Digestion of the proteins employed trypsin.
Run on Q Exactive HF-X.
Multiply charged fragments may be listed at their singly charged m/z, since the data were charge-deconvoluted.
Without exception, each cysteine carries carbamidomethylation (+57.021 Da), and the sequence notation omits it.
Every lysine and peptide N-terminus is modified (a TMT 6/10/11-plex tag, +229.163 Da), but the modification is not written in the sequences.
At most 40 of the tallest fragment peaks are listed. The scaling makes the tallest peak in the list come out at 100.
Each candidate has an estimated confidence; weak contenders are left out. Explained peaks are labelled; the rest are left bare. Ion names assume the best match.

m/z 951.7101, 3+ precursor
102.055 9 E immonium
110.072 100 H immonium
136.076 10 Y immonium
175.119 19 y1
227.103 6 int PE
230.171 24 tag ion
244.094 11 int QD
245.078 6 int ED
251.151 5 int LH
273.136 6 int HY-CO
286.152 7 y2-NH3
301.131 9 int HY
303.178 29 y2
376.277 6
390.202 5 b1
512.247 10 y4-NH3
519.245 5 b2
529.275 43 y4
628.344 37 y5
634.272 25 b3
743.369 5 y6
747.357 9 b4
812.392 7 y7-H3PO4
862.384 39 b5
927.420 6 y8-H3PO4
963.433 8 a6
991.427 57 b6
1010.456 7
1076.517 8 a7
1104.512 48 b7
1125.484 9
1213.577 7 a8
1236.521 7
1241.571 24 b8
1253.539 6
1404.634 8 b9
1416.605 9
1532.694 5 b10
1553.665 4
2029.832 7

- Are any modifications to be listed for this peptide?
  Yes, report phosphorylation on T12 and phosphorylation on S14.

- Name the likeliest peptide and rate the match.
  CEDLDELHYQDT[Phospho]DS[Phospho]DVPEQR
Certainty: 95%
Also possible: -

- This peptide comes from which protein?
  Myb-related protein B (MYBL2, P10244), residues 7 to 26.

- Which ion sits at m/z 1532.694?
  m/z 1532.694 is identified as b10, representing the first 10 residues (CEDLDELHYQ), charge 1+.